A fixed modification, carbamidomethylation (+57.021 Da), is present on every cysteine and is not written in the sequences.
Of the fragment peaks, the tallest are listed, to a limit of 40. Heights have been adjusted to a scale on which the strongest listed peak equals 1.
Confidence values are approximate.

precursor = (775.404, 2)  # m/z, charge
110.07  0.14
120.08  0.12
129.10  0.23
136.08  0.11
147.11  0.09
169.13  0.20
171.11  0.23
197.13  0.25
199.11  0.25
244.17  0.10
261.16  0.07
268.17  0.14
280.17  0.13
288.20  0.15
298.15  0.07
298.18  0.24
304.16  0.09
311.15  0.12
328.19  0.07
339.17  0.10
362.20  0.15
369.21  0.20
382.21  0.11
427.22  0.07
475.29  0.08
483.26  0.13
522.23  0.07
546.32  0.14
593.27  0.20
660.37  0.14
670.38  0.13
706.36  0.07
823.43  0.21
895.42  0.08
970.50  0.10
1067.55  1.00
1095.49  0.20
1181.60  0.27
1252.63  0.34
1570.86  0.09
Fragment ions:
- 120.08: imm(F)
- 129.10: y1-H2O
- 136.08: imm(Y)
- 147.11: y1
- 169.13: int PV-CO
- 171.11: a2
- 197.13: int PV
- 199.11: b2
- 261.16: y2
- 268.17: int PVA
- 280.17: b3-H2O
- 298.18: b3
- 362.20: y3
- 369.21: b4
- 382.21: int PVAN
- 475.29: y4
- 483.26: b5
- 522.23: int NPFY
- 546.32: y5
- 593.27: int PFYNA
- 660.37: y6
- 706.36: int PFYNAL
- 823.43: y7
- 970.50: y8
- 1067.55: y9
- 1181.60: y10
- 1252.63: y11
Top hit: TPVANPFYNALTNK
Certainty: confident, 99%
Other possibilities: nothing close
Mods: none
Formula: C71H108N18O21
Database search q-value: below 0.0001
Order not shown by the fragments: T1-P2

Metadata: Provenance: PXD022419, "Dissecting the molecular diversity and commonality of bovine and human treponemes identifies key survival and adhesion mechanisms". Experimental condition: organism: Treponema phagedenis; material: cell pellet. The enzyme used for digestion was trypsin. These spectra were measured on Q Exactive.